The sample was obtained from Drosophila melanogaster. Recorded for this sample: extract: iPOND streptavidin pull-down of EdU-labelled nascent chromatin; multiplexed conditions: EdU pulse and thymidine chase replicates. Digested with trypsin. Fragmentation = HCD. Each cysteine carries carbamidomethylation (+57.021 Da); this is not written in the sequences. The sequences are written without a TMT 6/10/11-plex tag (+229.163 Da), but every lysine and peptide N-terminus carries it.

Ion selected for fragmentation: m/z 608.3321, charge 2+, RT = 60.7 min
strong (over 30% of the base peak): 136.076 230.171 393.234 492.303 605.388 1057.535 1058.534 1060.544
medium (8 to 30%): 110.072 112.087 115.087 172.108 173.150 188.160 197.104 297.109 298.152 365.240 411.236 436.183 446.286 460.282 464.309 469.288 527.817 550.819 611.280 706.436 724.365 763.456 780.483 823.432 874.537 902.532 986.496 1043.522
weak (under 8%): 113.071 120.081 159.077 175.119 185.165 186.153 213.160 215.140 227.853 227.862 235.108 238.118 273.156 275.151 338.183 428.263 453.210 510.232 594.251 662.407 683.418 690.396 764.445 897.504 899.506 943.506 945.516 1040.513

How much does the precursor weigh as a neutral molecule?
Using (m/z − 1.00728) × 2, the mass is 1214.650 Da.

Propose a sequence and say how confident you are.
#1 YVLTGRYD (99%)

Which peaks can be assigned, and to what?
m/z 112.09: Imm-R-NH3
m/z 136.08: Imm-Y
m/z 159.08: int(TG)
m/z 185.17: int(VL-CO)
m/z 213.16: int(VL)
m/z 215.14: int(LT)
m/z 230.17: intact tag
m/z 297.11: y2+
m/z 365.24: a1+
m/z 393.23: b1+
m/z 428.26: int(LTGR)
m/z 436.18: y3-NH3+
m/z 453.21: y3+
m/z 460.28: b6++
m/z 464.31: a2+
m/z 492.30: b2+
m/z 510.23: y4+
m/z 594.25: y5-NH3+
m/z 605.39: b3+
m/z 611.28: y5+
m/z 706.44: b4+
m/z 724.37: y6+
m/z 763.46: b5+
m/z 823.43: y7+
m/z 902.53: b6-NH3+

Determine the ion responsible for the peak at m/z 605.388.
The peak at m/z 605.388 is the ion b3+, which here means the first 3 residues (YVL), charge 1+.

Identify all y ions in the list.
y2, y3, y4, y5, y6 and y7.